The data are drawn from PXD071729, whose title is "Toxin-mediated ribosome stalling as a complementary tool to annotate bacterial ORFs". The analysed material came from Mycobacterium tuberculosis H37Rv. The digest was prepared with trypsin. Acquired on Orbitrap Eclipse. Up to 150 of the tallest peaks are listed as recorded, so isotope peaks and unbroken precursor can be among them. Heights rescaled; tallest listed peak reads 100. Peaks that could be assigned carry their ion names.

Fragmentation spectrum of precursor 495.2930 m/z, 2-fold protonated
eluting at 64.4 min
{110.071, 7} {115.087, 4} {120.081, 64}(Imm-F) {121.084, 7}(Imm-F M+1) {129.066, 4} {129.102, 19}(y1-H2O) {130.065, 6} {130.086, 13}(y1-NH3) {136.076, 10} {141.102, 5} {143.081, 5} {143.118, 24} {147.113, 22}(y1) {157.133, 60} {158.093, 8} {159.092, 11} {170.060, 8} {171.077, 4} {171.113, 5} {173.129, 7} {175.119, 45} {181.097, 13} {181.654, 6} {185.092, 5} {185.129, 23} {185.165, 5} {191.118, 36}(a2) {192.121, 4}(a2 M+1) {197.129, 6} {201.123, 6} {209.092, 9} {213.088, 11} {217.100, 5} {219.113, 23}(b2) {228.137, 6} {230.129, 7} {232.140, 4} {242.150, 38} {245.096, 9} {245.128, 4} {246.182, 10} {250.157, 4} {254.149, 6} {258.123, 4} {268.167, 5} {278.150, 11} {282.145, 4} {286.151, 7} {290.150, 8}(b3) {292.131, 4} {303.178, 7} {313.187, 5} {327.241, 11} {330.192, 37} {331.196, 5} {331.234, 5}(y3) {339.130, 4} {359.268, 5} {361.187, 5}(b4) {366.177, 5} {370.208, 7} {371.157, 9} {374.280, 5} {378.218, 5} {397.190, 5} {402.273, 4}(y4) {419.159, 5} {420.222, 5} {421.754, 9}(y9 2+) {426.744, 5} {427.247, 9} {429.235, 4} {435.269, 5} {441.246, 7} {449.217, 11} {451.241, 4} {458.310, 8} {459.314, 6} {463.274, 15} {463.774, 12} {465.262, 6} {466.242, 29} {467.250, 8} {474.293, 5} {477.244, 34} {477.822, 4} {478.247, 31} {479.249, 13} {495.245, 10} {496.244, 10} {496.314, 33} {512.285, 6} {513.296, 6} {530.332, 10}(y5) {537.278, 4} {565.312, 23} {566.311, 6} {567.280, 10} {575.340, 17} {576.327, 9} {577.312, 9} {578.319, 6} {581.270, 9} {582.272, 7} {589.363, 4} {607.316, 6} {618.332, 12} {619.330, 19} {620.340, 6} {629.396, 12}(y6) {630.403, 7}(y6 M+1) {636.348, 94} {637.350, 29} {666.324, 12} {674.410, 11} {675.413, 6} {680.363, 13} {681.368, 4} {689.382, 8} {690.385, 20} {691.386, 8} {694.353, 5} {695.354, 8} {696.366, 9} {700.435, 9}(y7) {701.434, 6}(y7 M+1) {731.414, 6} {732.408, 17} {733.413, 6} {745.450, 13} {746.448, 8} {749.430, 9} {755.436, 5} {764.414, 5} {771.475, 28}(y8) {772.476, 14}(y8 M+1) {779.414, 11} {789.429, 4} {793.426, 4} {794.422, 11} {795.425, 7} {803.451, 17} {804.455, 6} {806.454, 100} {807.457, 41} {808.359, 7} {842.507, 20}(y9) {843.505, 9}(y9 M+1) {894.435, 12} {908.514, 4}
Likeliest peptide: FAAAVQAALK (0.99)
Cleavages seen: 8 of 9
Species: Mycobacterium tuberculosis
Neutral mass: 988.571 Da
Probably mixed in: ALGIAVYQR (2+, m/z 495.79): y1 175.119, b2 185.129, b3 242.150, y2 303.178, y3 466.242, y4 565.312, y5 636.348, y6 749.430, y7 806.454